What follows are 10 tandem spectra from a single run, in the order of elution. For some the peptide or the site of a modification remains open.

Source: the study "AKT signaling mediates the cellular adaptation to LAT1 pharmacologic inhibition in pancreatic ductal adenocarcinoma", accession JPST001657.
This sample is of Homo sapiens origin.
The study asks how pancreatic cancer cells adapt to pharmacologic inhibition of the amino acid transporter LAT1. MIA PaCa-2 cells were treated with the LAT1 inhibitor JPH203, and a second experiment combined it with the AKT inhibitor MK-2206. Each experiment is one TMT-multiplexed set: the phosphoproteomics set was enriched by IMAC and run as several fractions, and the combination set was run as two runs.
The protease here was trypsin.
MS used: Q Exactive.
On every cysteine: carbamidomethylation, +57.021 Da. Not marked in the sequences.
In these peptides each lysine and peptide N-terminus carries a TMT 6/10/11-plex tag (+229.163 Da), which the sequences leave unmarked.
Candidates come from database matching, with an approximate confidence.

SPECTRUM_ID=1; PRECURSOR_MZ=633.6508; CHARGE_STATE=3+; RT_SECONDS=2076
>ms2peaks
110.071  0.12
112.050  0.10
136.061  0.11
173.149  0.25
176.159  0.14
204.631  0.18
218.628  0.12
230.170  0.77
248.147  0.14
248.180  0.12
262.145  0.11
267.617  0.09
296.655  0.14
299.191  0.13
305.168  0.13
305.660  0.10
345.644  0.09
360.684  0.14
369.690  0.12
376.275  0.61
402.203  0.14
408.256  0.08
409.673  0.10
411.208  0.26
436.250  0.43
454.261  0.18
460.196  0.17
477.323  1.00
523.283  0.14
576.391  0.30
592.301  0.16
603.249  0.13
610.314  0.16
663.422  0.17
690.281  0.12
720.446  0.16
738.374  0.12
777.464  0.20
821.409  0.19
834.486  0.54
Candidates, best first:
  S(ph)HSSQTQGGGSVTK (99%)
Fragment annotation:
110.071	imm(H)
218.628	b2-H3PO4^2+
230.170	cleaved tag
262.145	b3-H3PO4^2+
267.617	b2^2+
305.660	b4-H3PO4^2+
345.644	b4-H2O^2+
369.690	b5-H3PO4^2+
376.275	y1
409.673	b5-H2O^2+
436.250	b2-H3PO4
460.196	b6-H2O^2+
477.323	y2
523.283	b3-H3PO4
576.391	y3
603.249	b3-H2O
610.314	b4-H3PO4
663.422	y4
690.281	b4-H2O
720.446	y5
738.374	b5-H3PO4
777.464	y6
834.486	y7

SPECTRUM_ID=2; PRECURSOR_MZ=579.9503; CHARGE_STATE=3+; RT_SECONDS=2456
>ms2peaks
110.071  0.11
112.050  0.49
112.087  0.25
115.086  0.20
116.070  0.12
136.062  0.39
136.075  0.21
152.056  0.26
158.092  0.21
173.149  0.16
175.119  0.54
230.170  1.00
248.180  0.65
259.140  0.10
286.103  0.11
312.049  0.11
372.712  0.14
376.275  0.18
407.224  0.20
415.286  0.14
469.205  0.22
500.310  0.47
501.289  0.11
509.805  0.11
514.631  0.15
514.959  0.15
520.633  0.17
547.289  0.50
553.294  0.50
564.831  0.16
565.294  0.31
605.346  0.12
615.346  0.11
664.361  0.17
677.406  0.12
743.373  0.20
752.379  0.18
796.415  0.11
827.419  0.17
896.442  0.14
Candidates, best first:
  PSSSRS(ph)YVTTSTR (95%)
Fragment annotation:
112.087	imm(R-NH3)
136.075	imm(Y)
158.092	y1-NH3
175.119	y1
230.170	cleaved tag
259.140	y2-NH3
372.712	b5^2+
407.224	b6-H3PO4^2+
501.289	b3
547.289	precursor-H3PO4^3+
565.294	y5
664.361	y6
827.419	y7
896.442	y8-H3PO4

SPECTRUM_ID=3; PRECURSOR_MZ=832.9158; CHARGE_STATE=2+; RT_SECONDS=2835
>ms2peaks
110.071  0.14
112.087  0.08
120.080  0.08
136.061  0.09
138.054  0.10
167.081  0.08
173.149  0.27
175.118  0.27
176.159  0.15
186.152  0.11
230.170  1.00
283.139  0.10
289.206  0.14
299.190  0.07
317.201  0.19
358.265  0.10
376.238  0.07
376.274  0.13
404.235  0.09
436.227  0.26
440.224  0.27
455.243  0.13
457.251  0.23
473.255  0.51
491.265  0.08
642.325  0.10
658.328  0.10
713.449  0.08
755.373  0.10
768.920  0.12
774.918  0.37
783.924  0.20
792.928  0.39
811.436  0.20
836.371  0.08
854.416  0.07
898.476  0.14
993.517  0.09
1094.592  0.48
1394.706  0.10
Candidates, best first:
  SSS(ph)PVSPASVPGQR (98%)
Fragment annotation:
112.087	imm(R-NH3)
175.118	y1
230.170	cleaved tag
283.139	PGQ internal
289.206	a1
317.201	b1
376.238	a2
404.235	b2
440.224	y4-NH3
457.251	y4
473.255	b3-H3PO4
783.924	precursor-H3PO4^2+
811.436	y8
836.371	b6-H2O
898.476	y9
1094.592	y11

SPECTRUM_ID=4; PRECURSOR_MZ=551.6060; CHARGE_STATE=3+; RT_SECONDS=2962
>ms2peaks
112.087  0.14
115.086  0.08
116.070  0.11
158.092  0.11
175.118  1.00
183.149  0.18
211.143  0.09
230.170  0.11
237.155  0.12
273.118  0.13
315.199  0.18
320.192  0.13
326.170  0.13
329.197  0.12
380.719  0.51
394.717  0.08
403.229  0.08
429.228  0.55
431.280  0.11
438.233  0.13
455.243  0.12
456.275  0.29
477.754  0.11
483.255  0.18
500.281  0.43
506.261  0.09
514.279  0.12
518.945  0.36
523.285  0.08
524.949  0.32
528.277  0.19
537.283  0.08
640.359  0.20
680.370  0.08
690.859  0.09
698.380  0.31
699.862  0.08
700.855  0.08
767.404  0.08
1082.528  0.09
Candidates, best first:
  SRPSMS(ph)PTPLDR (98%)
Fragment annotation:
112.087	imm(R-NH3)
158.092	y1-NH3
175.118	y1
183.149	PL-CO internal
211.143	PL internal
230.170	cleaved tag
237.155	b2^2+
273.118	y2-NH3
320.192	b4-H2O^2+
326.170	PLD internal
329.197	b4^2+
394.717	b5^2+
403.229	y3
429.228	b6-H3PO4^2+
456.275	b2-NH3
477.754	b7-H3PO4^2+
483.255	y4-NH3
500.281	y4
518.945	precursor-H3PO4^3+
528.277	b8-H3PO4^2+
640.359	b4-NH3
680.370	y6-H2O
690.859	b11-H3PO4^2+
698.380	y6
767.404	y7-H3PO4
1082.528	y10-H3PO4

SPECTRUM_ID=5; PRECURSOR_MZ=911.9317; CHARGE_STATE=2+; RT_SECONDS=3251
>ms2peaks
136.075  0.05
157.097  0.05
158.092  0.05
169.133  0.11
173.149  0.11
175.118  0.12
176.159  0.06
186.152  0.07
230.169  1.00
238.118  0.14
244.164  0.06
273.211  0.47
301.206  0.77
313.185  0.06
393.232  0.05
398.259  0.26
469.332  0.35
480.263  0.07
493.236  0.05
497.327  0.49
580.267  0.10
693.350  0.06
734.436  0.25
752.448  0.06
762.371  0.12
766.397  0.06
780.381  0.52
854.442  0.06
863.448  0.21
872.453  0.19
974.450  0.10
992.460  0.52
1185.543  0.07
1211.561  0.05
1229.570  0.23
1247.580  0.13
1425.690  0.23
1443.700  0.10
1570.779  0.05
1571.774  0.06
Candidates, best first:
  S(ph)LCASTLTVSSGSSR as its M+1 isotope (75%)
  SLCAS(ph)TLTVSSGSSR as its M+1 isotope (5%)
Same sequence; the site is what is uncertain.
Fragment annotation (first sequence):
158.092	y1-NH3
175.118	y1
230.169	cleaved tag
493.236	y5
580.267	y6
762.371	y8-H2O
780.381	y8
1425.690	y14

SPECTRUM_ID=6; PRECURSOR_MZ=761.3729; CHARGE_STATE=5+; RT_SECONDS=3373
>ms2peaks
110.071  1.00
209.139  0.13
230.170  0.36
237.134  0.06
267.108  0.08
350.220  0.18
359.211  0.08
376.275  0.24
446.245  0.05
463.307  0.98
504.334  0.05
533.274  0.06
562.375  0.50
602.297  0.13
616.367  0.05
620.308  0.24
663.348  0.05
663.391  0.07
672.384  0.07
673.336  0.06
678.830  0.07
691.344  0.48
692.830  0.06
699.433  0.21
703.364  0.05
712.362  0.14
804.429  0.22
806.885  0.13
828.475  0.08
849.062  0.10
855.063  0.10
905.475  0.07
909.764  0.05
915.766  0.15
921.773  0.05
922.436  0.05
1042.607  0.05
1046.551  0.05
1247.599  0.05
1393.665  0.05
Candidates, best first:
  ESSSALTES(ph)SGHLDHREPQSESVTLEHVSK as its M+1 isotope (50%)
  ESSSALTESS(ph)GHLDHREPQSESVTLEHVSK as its M+1 isotope (45%)
Same sequence; the site is what is uncertain.
Fragment annotation (first sequence):
110.071	imm(H)
209.139	HV-CO internal
230.170	cleaved tag
237.134	HV internal
267.108	EH internal
350.220	y4^2+
359.211	b1
376.275	y1
446.245	b2
463.307	y2
533.274	b3
562.375	y3
602.297	b4-H2O
620.308	b4
663.348	a5
673.336	b5-H2O
691.344	b5
692.830	b12-H3PO4^2+
699.433	y4
804.429	b6
806.885	b14-H3PO4^2+
828.475	y5
905.475	b7
1042.607	y7
1046.551	y16^2+
1247.599	b11-H3PO4

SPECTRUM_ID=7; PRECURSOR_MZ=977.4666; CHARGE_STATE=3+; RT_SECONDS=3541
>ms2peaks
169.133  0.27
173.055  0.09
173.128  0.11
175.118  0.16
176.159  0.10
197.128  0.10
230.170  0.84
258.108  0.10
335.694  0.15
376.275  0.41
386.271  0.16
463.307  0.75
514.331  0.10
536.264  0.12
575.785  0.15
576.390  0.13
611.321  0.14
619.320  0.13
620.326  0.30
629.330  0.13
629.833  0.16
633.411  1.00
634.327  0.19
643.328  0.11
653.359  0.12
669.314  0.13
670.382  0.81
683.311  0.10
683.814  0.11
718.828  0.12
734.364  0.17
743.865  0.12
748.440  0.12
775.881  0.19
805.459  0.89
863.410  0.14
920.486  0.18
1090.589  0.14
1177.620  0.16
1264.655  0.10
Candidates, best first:
  RQSS(ph)PSCGPVAETSSIGN(deam)GDGISK (90%)
Fragment annotation:
169.133	PV-CO internal
173.055	GN(deam) internal
197.128	PV internal
230.170	cleaved tag
335.694	b4-H3PO4^2+
376.275	y1
386.271	b1
463.307	y2
514.331	b2
536.264	b8-H3PO4^2+
576.390	y3
633.411	y4
634.327	b10-H3PO4^2+
670.382	b4-H3PO4
683.311	b10^2+
683.814	b10^2+ isotope
718.828	b11^2+
734.364	b12-H3PO4^2+
748.440	y5
805.459	y6
920.486	y7
1090.589	y9
1177.620	y10
1264.655	y11

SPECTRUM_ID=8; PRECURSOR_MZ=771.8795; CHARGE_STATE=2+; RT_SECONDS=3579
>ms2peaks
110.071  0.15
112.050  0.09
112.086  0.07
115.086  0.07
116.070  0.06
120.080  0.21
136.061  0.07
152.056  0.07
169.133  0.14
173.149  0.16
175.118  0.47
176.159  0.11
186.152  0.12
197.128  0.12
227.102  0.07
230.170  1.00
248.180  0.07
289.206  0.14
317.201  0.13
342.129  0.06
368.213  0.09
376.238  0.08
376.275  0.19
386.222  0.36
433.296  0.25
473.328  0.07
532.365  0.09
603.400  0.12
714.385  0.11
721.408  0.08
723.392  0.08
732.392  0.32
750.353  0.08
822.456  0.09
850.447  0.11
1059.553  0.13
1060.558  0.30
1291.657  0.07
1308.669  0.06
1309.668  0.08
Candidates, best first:
  SS(ph)PVIFAGGQDR (75%)
Fragment annotation:
112.086	imm(R-NH3)
120.080	imm(F)
175.118	y1
230.170	cleaved tag
289.206	a1
317.201	b1
386.222	b2-H3PO4
750.353	y7
1059.553	y10

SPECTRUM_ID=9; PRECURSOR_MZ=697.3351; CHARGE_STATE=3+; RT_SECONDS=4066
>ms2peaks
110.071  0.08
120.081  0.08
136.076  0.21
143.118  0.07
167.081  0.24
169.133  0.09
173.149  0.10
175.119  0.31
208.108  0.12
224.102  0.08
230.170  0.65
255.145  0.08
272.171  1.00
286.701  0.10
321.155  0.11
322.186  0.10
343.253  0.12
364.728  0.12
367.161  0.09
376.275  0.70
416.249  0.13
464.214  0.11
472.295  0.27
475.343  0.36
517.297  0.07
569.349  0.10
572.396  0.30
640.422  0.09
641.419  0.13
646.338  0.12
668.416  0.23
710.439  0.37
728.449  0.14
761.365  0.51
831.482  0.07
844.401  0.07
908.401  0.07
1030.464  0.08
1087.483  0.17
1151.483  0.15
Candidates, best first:
  WTEDM(ox)EGGISS(ph)PVK (95%)
Fragment annotation:
230.170	cleaved tag
286.701	y3^2+
364.728	y5-H3PO4^2+
376.275	y1
416.249	b1
475.343	y2
517.297	b2
572.396	y3
641.419	y4-H3PO4
646.338	b3
728.449	y5-H3PO4
761.365	b4
844.401	b5-CH4SO
908.401	b5
1030.464	b7-CH4SO
1087.483	b8-CH4SO
1151.483	b8

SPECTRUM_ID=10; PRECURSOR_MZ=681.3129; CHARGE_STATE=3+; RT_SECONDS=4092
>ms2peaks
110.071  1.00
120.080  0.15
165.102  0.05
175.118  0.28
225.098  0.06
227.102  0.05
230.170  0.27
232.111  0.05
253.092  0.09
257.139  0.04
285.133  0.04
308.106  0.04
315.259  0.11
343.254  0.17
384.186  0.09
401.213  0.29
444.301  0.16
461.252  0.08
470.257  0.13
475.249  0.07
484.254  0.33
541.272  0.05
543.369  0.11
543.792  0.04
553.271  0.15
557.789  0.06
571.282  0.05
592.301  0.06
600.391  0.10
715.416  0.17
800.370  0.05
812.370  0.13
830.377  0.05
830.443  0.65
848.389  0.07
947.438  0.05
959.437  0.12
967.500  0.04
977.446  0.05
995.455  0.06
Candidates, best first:
  ITVGNDHFCVST(ph)PER as its M+1 isotope (60%)
Fragment annotation:
110.071	imm(H)
120.080	imm(F)
175.118	y1
225.098	DH-CO internal
227.102	PE internal
230.170	cleaved tag
253.092	DH internal
257.139	HF-CO internal
285.133	HF internal
308.106	FC internal
315.259	a1
343.254	b1
384.186	y3-NH3
401.213	y3
444.301	b2
475.249	b7-NH3^2+
484.254	y4-H3PO4
543.369	b3
571.282	y5-H3PO4
600.391	b4
830.377	y7-H3PO4
977.446	y8-H3PO4